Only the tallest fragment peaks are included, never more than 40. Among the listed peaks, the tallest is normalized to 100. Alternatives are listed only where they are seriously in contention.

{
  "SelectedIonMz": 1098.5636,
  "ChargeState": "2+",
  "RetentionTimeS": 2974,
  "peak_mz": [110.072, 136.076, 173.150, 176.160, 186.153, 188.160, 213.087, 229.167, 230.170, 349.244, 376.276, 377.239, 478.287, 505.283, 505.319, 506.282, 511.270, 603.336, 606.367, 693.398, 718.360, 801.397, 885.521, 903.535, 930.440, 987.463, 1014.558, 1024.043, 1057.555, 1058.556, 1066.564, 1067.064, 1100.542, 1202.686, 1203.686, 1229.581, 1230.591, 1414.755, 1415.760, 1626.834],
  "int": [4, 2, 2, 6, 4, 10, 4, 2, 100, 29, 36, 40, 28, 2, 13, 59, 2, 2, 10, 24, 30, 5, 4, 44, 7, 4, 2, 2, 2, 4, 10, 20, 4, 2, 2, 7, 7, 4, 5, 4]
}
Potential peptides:
- (tmt)-FEPDM(ox)EGLEPISTEK(tmt) (0.99)
Mods: a TMT 6/10/11-plex tag on the N-terminus, oxidation on M5 and a TMT 6/10/11-plex tag on K15 | Elemental formula: C91[13C]8H156N18[15N]2O33S | Monoisotopic mass: 2195.1073 Da | Mass error: +2.4 ppm | Protein: Cardiomyopathy-associated protein 5 (Cmya5, Q70KF4) | Protein positions: 451-465 | Observed mass: 2195.113 Da | Stretches of unproven order: M5-E6, G7-E9, P10-I11
Matched peaks: [(213.087, "internal PD"), (230.170, "tag ion"), (349.244, "a1"), (376.276, "y1"), (377.239, "b1"), (478.287, "a2"), (505.319, "y2"), (506.282, "b2"), (603.336, "b3"), (606.367, "y3"), (693.398, "y4"), (718.360, "b4"), (801.397, "b5-CH4SO"), (885.521, "y6-H2O"), (903.535, "y6"), (930.440, "b6-CH4SO"), (987.463, "b7-CH4SO"), (1014.558, "y7-H2O"), (1066.564, "parent-CH4SO++"), (1067.064, "parent-CH4SO++ 13C"), (1100.542, "b8-CH4SO"), (1202.686, "y9"), (1203.686, "y9 13C"), (1414.755, "y11-CH4SO"), (1415.760, "y11-CH4SO 13C"), (1626.834, "y13-CH4SO")]

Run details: Derived from Mus musculus. Experimental condition: strain: C57BL/6 background; material: tibialis anterior muscle; health: mixed: healthy and Duchenne muscular dystrophy models; multiplexed genotypes: wild type, mdx, mdx52 (3 mice each); fraction: IEF fraction 13. The peptides come from proteins digested with trypsin. Spectra were recorded on Q Exactive using HCD fragmentation.